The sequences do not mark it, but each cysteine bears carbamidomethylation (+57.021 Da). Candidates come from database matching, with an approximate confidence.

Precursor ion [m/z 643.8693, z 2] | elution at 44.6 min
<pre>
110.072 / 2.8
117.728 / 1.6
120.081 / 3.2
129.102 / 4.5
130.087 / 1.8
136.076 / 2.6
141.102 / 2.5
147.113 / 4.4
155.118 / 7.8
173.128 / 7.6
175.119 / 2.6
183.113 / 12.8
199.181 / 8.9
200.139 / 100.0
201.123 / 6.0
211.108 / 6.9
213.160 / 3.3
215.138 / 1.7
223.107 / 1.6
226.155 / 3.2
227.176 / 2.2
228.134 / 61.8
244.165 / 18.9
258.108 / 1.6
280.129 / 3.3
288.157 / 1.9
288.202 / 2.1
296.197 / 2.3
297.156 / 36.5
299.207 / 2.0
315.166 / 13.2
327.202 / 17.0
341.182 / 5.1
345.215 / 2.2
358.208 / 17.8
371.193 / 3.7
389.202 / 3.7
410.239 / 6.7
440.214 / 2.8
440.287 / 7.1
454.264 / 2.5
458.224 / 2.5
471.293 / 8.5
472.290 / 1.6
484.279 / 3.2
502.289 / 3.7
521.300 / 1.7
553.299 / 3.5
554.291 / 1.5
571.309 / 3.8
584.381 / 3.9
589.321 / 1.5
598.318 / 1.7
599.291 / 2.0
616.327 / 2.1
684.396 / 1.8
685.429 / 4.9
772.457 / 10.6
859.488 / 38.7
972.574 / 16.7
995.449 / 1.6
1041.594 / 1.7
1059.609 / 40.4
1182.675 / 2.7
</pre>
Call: NLSISSTILNPK, almost certain, 99%
Modifications: none
Chemical formula: C56H99N15O19
Precursor mass error: -0.1 ppm
Intensity explained: 81%
Residues whose order the peaks leave open: N1-L2
Ion assignments:
<pre>
110.072 / 2.8 (unassigned)
117.728 / 1.6 (unassigned)
120.081 / 3.2 (unassigned)
129.102 / 4.5 (y1-H2O)
130.087 / 1.8 (y1-NH3)
136.076 / 2.6 (unassigned)
141.102 / 2.5 (unassigned)
147.113 / 4.4 (y1)
155.118 / 7.8 (unassigned)
173.128 / 7.6 (int. LS-CO)
175.119 / 2.6 (unassigned)
183.113 / 12.8 (int. LS-H2O)
199.181 / 8.9 (int. IL-CO)
200.139 / 100.0 (a2)
201.123 / 6.0 (int. LS)
211.108 / 6.9 (b2-NH3)
213.160 / 3.3 (unassigned)
215.138 / 1.7 (int. TI)
223.107 / 1.6 (unassigned)
226.155 / 3.2 (y2-H2O)
227.176 / 2.2 (int. IL)
228.134 / 61.8 (b2)
244.165 / 18.9 (y2)
258.108 / 1.6 (unassigned)
280.129 / 3.3 (unassigned)
288.157 / 1.9 (int. SIS)
288.202 / 2.1 (unassigned)
296.197 / 2.3 (unassigned)
297.156 / 36.5 (b3-H2O)
299.207 / 2.0 (unassigned)
315.166 / 13.2 (b3)
327.202 / 17.0 (unassigned)
341.182 / 5.1 (y3-NH3)
345.215 / 2.2 (unassigned)
358.208 / 17.8 (y3)
371.193 / 3.7 (unassigned)
389.202 / 3.7 (int. ISST)
410.239 / 6.7 (b4-H2O)
440.214 / 2.8 (unassigned)
440.287 / 7.1 (unassigned)
454.264 / 2.5 (y4-NH3)
458.224 / 2.5 (unassigned)
471.293 / 8.5 (y4)
472.290 / 1.6 (unassigned)
484.279 / 3.2 (unassigned)
502.289 / 3.7 (unassigned)
521.300 / 1.7 (y10-H2O^2)
553.299 / 3.5 (unassigned)
554.291 / 1.5 (unassigned)
571.309 / 3.8 (unassigned)
584.381 / 3.9 (y5)
589.321 / 1.5 (unassigned)
598.318 / 1.7 (unassigned)
599.291 / 2.0 (unassigned)
616.327 / 2.1 (unassigned)
684.396 / 1.8 (unassigned)
685.429 / 4.9 (y6)
772.457 / 10.6 (y7)
859.488 / 38.7 (y8)
972.574 / 16.7 (y9)
995.449 / 1.6 (unassigned)
1041.594 / 1.7 (y10-H2O)
1059.609 / 40.4 (y10)
1182.675 / 2.7 (unassigned)
</pre>

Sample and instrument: Taxonomy: Psylliodes chrysocephalus. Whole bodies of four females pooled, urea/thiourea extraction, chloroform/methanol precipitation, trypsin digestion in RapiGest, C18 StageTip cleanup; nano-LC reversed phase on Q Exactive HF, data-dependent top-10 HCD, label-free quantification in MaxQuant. Sample details: material: whole body, adult females (pool of 4). Proteins were subjected to digestion with trypsin. Fragmentation technique: HCD.